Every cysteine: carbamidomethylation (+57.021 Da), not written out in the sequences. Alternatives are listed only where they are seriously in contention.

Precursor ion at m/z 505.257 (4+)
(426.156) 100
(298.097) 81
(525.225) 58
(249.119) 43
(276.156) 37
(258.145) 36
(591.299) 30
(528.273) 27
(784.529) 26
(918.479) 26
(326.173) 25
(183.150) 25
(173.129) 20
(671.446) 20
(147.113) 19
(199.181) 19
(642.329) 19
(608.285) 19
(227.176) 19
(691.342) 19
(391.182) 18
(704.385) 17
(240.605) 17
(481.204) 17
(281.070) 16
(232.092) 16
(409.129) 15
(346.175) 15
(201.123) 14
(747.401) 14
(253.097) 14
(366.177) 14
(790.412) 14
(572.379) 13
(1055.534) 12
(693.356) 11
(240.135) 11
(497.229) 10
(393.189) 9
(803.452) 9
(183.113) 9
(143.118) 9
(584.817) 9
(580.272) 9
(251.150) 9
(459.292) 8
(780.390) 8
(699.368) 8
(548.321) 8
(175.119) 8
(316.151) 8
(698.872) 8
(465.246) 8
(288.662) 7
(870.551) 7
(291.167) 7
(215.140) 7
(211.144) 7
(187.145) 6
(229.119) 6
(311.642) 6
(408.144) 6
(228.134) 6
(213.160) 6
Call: CHQVPIDLHDVLSLDEK
Match confidence: 99%
Close rivals: -
Explained intensity: 69% | Neutral mass: 2016.999 Da | Order not fixed by the main ion series: S13-L14
Labelled peaks: 426.156: b3, 298.097: b2, 525.225: b4, 276.156: y2, 258.145: y2-H2O, 591.299: y5, 528.273: y9++, 918.479: y8, 326.173: internal PID, 183.150: internal PI-CO, 173.129: internal LS-CO, 147.113: y1, 642.329: y11++, 608.285: b10++, 691.342: internal PIDLHD, 391.182: y3, 704.385: y6, 481.204: internal DLHD, 409.129: b3-NH3, 201.123: internal LS, 747.401: y13++, 366.177: internal DLH, 1055.534: y9, 497.229: a4, 803.452: y7, 183.113: internal LS-H2O, 584.817: y10++, 251.150: internal LH, 699.368: y12++ M+1, 316.151: internal SLD, 698.872: y12++, 465.246: y16++++, 211.144: internal PI, 229.119: internal ID, 311.642: b5++, 408.144: b3-H2O, 228.134: internal QV, 213.160: internal VL

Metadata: Digest: trypsin. Fragmented using HCD.